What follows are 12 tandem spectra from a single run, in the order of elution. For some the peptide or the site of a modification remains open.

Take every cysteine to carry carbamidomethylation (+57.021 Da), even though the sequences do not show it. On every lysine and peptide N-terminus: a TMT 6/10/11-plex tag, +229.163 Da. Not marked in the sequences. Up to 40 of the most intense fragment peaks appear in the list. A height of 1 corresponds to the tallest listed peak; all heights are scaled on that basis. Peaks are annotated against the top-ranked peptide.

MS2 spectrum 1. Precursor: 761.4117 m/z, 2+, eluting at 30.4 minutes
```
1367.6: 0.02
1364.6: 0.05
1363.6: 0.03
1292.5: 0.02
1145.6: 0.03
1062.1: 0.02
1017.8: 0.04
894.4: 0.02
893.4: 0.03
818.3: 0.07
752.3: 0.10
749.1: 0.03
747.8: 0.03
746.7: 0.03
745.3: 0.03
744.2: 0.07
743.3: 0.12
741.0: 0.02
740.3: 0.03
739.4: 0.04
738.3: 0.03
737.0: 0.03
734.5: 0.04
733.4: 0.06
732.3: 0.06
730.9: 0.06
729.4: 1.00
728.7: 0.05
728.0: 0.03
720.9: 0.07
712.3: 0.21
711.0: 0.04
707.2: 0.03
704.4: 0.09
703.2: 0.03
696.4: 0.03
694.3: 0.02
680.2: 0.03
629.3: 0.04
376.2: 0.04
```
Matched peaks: 752.3 precursor-H2O 2+; 704.4 y5; 818.3 b5; 376.2 y1; 629.3 y4-H2O; 703.2 b4
Peptide call: SEEQDGLSAK
Match probability: 90%
Modified residues: only the fixed ones | Error: +0.0 ppm | Matched intensity: 13% | Bond coverage: 3 of 9 | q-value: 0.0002

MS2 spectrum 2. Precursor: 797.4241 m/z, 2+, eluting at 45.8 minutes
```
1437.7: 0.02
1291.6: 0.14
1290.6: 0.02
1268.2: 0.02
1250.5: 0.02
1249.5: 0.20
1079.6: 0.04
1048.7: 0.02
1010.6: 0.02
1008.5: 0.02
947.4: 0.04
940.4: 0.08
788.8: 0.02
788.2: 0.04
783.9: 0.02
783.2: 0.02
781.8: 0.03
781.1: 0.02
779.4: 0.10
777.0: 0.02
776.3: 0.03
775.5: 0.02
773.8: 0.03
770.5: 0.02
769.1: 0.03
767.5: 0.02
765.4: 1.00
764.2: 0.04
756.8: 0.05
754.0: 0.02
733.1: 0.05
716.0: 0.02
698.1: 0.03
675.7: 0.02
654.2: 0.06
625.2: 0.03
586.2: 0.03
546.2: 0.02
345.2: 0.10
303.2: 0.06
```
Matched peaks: 1249.5 y11; 1291.6 b10; 345.2 b1; 940.4 y8; 654.2 b4; 303.2 y2; 1079.6 b8; 625.2 y11 2+; 1250.5 y11 iso1
Peptide call: DPPDAQLLPDQR
Match probability: 90%
Modified residues: only the fixed ones | Error: -1.6 ppm | Matched intensity: 28% | Bond coverage: 4 of 11 | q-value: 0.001

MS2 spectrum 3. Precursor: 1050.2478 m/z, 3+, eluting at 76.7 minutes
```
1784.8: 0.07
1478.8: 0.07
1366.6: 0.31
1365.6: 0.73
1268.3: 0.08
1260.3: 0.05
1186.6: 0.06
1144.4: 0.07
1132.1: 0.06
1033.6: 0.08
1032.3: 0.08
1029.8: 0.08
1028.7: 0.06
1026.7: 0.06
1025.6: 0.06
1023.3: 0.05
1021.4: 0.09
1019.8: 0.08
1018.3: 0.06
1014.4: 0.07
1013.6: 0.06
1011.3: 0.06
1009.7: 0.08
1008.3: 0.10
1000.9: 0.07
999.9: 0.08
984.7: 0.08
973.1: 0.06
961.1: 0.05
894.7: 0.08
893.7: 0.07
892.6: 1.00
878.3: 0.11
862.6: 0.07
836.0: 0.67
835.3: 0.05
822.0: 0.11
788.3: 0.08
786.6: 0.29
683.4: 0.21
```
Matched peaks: 892.6 b11 2+; 1365.6 y12; 836.0 b10 2+; 1366.6 y12 iso1; 786.6 b9 2+; 683.4 y12 2+; 788.3 y6-NH3; 1478.8 y13; 1144.4 b16 2+; 862.6 y7
Peptide call: QQEQKPLFNVIPPIPVGSENWNR
Match probability: 90%
Modified residues: only the fixed ones | Error: -0.6 ppm | Matched intensity: 62% | Bond coverage: 4 of 22 | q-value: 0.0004

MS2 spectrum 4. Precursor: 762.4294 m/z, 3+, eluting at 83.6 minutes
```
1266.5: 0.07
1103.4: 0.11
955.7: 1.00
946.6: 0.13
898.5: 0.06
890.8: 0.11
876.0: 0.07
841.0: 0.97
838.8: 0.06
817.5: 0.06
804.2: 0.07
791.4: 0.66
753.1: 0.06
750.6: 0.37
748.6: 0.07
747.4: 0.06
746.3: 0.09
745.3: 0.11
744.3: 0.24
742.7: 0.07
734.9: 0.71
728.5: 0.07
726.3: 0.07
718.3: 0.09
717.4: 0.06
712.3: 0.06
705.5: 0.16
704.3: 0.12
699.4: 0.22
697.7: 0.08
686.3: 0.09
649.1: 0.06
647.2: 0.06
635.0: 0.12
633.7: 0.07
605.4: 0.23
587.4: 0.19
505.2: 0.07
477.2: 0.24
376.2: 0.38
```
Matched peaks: 955.7 b16 2+; 841.0 b14 2+; 734.9 b12 2+; 791.4 b13 2+; 376.2 y1; 750.6 y11 2+; 477.2 y2; 605.4 y3; 699.4 b11 2+; 587.4 y3-H2O; 946.6 b16-H2O 2+; 704.3 y4; 635.0 b10 2+; 686.3 y4-H2O; 505.2 b8-H2O 2+; 898.5 b7; 817.5 y5
Peptide call: EGPGQSLEQLEALVQTK
Match probability: 90%
Modified residues: only the fixed ones | Error: -0.7 ppm | Matched intensity: 74% | Bond coverage: 9 of 16 | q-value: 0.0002

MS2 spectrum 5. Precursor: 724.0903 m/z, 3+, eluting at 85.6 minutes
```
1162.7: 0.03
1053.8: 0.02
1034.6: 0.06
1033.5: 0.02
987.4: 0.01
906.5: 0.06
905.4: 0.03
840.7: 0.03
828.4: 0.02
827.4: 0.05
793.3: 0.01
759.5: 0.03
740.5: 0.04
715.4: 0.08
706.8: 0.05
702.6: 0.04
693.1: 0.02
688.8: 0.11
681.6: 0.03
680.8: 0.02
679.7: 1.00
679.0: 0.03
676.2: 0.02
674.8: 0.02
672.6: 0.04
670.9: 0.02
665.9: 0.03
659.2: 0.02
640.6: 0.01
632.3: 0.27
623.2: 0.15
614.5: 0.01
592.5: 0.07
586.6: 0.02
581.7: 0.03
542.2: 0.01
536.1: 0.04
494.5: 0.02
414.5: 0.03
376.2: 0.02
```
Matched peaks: 592.5 b9 2+; 827.4 y6; 672.6 b10 2+; 536.1 b8 2+; 414.5 y6 2+; 494.5 y7 2+; 828.4 y6 iso1
Peptide call: TVVEALDILCPSGPIK
Match probability: 90%
Modified residues: only the fixed ones | Error: +0.3 ppm | Matched intensity: 10% | Bond coverage: 3 of 15 | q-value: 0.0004

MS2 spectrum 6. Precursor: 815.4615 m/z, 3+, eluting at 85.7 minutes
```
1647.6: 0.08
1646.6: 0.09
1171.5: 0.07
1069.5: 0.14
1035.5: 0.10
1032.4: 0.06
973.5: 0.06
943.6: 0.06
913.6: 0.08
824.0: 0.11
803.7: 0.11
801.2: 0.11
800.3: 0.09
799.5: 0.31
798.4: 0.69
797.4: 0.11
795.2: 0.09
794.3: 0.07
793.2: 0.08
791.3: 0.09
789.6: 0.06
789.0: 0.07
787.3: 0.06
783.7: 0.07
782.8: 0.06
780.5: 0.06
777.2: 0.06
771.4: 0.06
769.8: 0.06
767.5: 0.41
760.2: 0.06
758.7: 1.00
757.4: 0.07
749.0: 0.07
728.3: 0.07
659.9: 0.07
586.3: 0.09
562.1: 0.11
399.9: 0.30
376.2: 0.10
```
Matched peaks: 758.7 b12-H2O 2+; 798.4 y5; 767.5 b12 2+; 799.5 y5 iso1; 399.9 y5 2+; 824.0 b13 2+; 797.4 b6-NH3; 376.2 y1; 1035.5 b17 2+; 586.3 b4 or b9 2+; 1646.6 b13; 1647.6 b13 iso1; 1171.5 b9; 659.9 b10 2+; 943.6 b7; 780.5 y5-H2O
Peptide call: SGLVVEEDLFNTLPPEVK
Match probability: 90%
Modified residues: only the fixed ones | Error: +0.4 ppm | Matched intensity: 66% | Bond coverage: 6 of 17 | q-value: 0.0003

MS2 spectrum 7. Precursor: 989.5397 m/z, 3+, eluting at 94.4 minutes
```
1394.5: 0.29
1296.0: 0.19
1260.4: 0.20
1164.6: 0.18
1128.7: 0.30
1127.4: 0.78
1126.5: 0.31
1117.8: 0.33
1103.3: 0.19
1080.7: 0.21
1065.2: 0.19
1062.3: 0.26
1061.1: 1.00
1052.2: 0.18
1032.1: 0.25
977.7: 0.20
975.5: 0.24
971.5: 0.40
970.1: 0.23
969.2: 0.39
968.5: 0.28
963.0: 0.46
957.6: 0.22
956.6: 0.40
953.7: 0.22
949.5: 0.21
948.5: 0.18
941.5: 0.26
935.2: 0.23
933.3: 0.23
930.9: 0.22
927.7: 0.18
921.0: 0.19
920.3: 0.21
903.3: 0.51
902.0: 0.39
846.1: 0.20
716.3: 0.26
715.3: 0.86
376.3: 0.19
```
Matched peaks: 1061.1 b18 2+; 715.3 y4; 1127.4 b8; 903.3 y6; 971.5 b6; 902.0 b15 2+; 1126.5 b19 2+; 1394.5 b11; 716.3 y4 iso1; 975.5 b16 2+; 920.3 y15 2+; 1296.0 b22 2+; 1164.6 y8; 1052.2 b18-H2O 2+
Peptide call: GYYEQTGVGPLPVVLFNGMPLEK
Match probability: 90%
Modified residues: only the fixed ones | Error: -1.9 ppm | Matched intensity: 47% | Bond coverage: 9 of 22 | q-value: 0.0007

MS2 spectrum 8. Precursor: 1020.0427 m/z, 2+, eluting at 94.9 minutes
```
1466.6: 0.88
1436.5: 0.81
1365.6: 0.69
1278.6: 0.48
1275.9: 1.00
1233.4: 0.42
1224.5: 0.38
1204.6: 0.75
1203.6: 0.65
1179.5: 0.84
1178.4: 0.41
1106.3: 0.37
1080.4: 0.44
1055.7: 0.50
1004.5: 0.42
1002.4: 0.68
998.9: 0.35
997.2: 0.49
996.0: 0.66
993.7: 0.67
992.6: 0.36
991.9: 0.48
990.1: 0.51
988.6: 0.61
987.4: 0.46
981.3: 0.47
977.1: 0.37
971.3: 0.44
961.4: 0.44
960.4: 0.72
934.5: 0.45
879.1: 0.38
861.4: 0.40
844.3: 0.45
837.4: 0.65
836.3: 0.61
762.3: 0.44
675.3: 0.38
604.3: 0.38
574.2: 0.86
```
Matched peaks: 574.2 y5; 960.4 b7; 1203.6 b9; 836.3 y7; 961.4 b7 iso1; 762.3 b5; 1178.4 y10; 861.4 b6; 604.3 b3; 675.3 b4
Peptide call: NFLASVVQDFDVSVNR
Match probability: 90%
Modified residues: only the fixed ones | Error: +1.1 ppm | Matched intensity: 24% | Bond coverage: 7 of 15 | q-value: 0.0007

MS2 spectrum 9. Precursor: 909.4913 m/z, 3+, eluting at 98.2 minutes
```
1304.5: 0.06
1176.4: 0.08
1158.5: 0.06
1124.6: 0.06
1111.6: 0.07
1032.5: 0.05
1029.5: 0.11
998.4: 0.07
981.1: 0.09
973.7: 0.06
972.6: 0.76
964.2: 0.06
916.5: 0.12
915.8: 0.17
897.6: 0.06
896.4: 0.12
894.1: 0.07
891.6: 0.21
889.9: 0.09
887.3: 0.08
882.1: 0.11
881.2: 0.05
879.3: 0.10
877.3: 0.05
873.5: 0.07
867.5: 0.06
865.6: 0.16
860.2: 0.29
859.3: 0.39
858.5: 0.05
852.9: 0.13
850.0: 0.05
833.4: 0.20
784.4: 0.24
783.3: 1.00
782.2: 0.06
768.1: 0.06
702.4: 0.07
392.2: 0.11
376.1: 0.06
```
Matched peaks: 783.3 y4; 972.6 b15 2+; 859.3 b13 2+; 784.4 y4 iso1; 833.4 b5; 915.8 b14 2+; 896.4 y5; 392.2 y4 2+; 1029.5 b7; 889.9 y13-H2O 2+; 702.4 b4; 376.1 y1; 1158.5 b8-H2O; 1304.5 b9
Peptide call: ETEIMPVFQGLNELIPM[Oxidation]YK
Match probability: 90%
Modified residues: oxidation on M17 | Error: +1.6 ppm | Matched intensity: 60% | Bond coverage: 8 of 18 | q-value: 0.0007

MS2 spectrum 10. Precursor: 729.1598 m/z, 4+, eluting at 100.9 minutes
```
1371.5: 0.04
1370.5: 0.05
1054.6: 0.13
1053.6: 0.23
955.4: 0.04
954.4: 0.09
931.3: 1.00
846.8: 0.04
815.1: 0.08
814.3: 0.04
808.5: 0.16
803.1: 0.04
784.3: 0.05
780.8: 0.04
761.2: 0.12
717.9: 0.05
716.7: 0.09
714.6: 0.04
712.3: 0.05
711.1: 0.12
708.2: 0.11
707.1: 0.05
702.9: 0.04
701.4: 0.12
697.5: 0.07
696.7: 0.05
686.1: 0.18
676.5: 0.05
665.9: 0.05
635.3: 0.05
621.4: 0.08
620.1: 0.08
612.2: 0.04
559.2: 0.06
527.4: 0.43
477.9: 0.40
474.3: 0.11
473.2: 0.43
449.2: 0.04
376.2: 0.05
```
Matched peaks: 931.3 y15 2+; 527.4 b9 2+; 473.2 y2; 477.9 b8 2+; 1053.6 b9; 1054.6 b9 iso1; 761.2 b14 2+; 474.3 y2 iso1; 954.4 b8; 716.7 b13-H2O 2+ or b13-NH3 2+; 620.1 y3; 697.5 y10 2+; 559.2 b3; 784.3 b6; 707.1 y4; 376.2 y1; 955.4 b8 iso1; 846.8 y13 2+
Peptide call: MVVPGALGVPADLAPVDVEFSFPK
Match probability: 90%
Modified residues: only the fixed ones | Error: -0.9 ppm | Matched intensity: 69% | Bond coverage: 10 of 23 | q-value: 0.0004

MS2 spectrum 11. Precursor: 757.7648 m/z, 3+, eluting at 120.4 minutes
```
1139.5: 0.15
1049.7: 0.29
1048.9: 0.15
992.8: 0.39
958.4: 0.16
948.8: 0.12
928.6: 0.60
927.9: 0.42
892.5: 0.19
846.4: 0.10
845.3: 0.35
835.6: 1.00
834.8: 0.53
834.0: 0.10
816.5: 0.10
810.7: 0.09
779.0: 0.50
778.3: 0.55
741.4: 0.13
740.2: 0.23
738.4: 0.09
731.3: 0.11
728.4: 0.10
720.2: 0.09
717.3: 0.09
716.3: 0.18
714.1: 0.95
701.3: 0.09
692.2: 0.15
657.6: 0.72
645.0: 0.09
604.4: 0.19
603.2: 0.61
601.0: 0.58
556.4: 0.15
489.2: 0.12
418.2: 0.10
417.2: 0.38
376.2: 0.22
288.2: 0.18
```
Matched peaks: 714.1 b12 2+; 657.6 b11 2+; 603.2 y4; 601.0 b10 2+; 778.3 b13 2+; 834.8 b14 2+; 927.9 b15 2+; 992.8 b16 2+; 417.2 y3; 845.3 y6; 288.2 y2; 716.3 y5; 958.4 y7; 556.4 b9-H2O 2+; 1048.9 b17 2+; 418.2 y3 iso1; 846.4 y6 iso1; 717.3 y5 iso1
Peptide call: LAVLSEESAALLELWELR
Match probability: 90%
Modified residues: only the fixed ones | Error: +0.0 ppm | Matched intensity: 58% | Bond coverage: 8 of 17 | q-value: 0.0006

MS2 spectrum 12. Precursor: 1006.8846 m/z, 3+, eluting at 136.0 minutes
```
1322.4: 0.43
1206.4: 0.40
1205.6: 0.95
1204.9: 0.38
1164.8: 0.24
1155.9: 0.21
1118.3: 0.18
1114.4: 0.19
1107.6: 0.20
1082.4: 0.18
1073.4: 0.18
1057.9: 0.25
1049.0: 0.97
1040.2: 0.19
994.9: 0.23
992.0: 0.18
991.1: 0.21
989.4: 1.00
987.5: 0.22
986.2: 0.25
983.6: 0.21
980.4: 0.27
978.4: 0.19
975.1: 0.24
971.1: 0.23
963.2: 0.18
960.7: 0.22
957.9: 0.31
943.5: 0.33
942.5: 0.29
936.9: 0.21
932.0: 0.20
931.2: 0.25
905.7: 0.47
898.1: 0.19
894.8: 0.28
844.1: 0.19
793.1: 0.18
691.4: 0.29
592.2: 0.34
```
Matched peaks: 989.4 b8; 905.7 y6; 1322.4 b24 2+; 592.2 y3; 957.9 b17 2+; 691.4 y4 or b4; 1057.9 b19 2+; 1164.8 y21 2+ or b21 2+; 1114.4 b20 2+
Peptide call: CTVTGAGIGPTIQIGEETVITVDTK
Match probability: 60%

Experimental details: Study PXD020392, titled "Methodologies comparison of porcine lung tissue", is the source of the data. Species: Sus scrofa domesticus. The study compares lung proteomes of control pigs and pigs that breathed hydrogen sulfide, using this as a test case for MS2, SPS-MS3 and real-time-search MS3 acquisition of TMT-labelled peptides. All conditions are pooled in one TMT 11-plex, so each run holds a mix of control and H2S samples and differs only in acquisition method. Sample conditions: material: lung tissue; tmt mix: control and hydrogen sulfide inhalation lung samples; fraction: fraction 4. Proteolytic enzyme: trypsin. MS instrument: Orbitrap Fusion Lumos | fragmentation: CID. Fragments were measured at unit resolution, so match them within 0.5 m/z.